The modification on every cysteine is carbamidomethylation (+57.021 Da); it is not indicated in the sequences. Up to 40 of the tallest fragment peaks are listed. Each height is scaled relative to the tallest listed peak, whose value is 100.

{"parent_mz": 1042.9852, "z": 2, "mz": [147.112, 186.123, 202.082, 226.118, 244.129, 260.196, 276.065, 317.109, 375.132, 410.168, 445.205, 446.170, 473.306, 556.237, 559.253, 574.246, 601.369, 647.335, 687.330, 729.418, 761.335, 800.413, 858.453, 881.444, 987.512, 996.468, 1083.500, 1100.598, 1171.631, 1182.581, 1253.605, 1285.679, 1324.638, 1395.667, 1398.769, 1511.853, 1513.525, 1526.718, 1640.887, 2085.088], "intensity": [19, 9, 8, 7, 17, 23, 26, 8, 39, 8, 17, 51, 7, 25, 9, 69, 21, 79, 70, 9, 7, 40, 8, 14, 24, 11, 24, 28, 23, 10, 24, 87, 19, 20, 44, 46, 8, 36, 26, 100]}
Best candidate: CDVAIMAAAVSDYAPSSASAK
Reliability: 0.99
PTMs: only the fixed ones
Formula: C87H141N23O32S2
Error: +0.2 ppm
Matched intensity: 35%
Backbone bonds with an ion: 13 of 20
Protein: Coenzyme A biosynthesis bifunctional protein CoaBC (coaBC, A0A060HIT2)
Residues: 287-307
Species: Nitrososphaera viennensis
Observed mass: 2083.956 Da
Residues whose order the peaks leave open: C1-D2, Y13-A14, P15-A20
Peak labels: 147.112 is y1; 276.065 is b2; 375.132 is b3; 446.170 is b4; 559.253 is b5; 647.335 is y7; 761.335 is b7; 881.444 is y9; 996.468 is y10; 1083.500 is y11; 1182.581 is y12; 1253.605 is y13; 1324.638 is y14; 1395.667 is y15; 1526.718 is y16

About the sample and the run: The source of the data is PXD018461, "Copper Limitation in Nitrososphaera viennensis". The sample was sourced from Nitrososphaera viennensis EN76. The sample: strain: EN76; material: cells; treatment: copper limitation (TETA chelator); time: 13 days; extract: TRIzol protein extract. Enzymatic digestion was performed using trypsin. For these measurements the instrument was Q Exactive Plus. Processing: isotope clusters collapsed and converted to charge 1; other peaks left as measured.